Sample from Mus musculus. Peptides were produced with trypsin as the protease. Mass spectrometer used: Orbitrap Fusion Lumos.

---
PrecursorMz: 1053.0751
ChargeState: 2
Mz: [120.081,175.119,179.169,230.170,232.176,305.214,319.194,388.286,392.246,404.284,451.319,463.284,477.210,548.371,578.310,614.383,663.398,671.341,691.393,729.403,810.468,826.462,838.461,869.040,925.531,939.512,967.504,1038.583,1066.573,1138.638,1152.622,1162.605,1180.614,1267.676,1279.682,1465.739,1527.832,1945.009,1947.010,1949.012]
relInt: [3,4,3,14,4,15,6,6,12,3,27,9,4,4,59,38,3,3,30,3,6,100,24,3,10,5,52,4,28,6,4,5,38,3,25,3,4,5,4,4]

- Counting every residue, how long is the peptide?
  It contains 13 residues.

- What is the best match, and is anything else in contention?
  [+304.2071]-SADLFEVNVPDYK[+304.2071] [near certain]

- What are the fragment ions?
  120.081 immonium F, 305.214 whole tag, 392.246 b1, 451.319 y1, 463.284 b2, 578.310 b3, 614.383 y2, 663.398 a4, 691.393 b4, 729.403 y3, 810.468 a5, 826.462 y4, 838.461 b5, 925.531 y5, 939.512 a6, 967.504 b6, 1038.583 a7, 1066.573 b7, 1138.638 y7, 1152.622 a8, 1162.605 b8-H2O, 1180.614 b8, 1267.676 y8, 1279.682 b9, 1527.832 y10

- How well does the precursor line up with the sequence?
  The mass error is +0.9 ppm, as the calculated m/z is 1053.0742.